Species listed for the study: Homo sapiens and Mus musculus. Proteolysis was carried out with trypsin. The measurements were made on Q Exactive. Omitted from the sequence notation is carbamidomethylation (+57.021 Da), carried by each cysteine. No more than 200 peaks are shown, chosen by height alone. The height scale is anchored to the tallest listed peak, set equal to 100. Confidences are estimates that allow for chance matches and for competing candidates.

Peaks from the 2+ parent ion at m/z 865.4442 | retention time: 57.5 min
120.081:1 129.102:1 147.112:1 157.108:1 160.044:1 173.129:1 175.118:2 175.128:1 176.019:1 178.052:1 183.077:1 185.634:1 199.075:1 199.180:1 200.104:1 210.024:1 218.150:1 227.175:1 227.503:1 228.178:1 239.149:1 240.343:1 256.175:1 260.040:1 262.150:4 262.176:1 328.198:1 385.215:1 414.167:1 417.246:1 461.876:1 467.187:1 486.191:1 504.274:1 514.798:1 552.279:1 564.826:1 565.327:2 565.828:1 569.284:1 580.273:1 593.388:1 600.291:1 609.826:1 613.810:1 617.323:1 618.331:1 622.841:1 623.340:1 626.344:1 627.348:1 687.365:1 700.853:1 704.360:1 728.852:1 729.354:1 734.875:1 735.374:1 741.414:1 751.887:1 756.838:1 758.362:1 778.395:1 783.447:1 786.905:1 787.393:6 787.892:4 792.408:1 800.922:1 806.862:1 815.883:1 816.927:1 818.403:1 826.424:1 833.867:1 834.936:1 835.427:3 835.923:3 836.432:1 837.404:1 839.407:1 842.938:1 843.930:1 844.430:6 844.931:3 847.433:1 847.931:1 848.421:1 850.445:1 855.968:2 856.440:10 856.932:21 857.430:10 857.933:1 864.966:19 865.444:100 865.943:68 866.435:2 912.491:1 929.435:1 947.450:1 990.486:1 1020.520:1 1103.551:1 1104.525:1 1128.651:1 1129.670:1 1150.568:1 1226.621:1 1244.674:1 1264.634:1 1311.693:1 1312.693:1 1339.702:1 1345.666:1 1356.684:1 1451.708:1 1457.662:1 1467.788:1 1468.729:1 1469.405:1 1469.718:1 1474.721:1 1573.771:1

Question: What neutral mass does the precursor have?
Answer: The value is 1728.874 Da, the product of (m/z − 1.00728) and 2.

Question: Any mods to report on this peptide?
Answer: Yes, modified as follows: deamidation on Q3.

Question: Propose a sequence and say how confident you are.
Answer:
#1 VRQ[Deamidated]LERENAELESR [near certain]

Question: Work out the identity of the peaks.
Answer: y1+ 175.118, y2+ 262.150, y4+ 504.274, y6+ 704.360, y7+ 818.403, y8+ 947.450, y9+ 1103.551, y9++ 552.279, y11+ 1345.666, y12+ 1474.721, b2+ 256.175, b3+ 385.215, b5+ 627.348, b6+ 783.447, b7+ 912.491, b10+ 1226.621, b10++ 613.810, b11+ 1339.702, b12+ 1468.729, b12++ 734.875, b13++ 778.395, y1-H2O+ 157.108, y8-H2O+ 929.435, y12-NH3+ 1457.662, y12-H2O++ 728.852, b2-NH3+ 239.149, b12-NH3+ 1451.708, precursor-H2O++ 856.440, precursor-NH3++ 856.932, precursor++ 865.444, y12-H2O++ 13C 729.354, b12++ 13C 735.374, precursor-NH3++ 13C 857.430, precursor-NH3++ 13C2 857.933, precursor++ 13C 865.943

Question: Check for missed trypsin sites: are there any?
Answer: Cleavage did not occur after R2 and R6; the total is 2.

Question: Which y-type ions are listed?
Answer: y1, y2, y4, y6, y7, y8, y9, y11 and y12.

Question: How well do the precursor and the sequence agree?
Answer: The theoretical value, m/z 865.4450, yields a relative error of -0.9 ppm.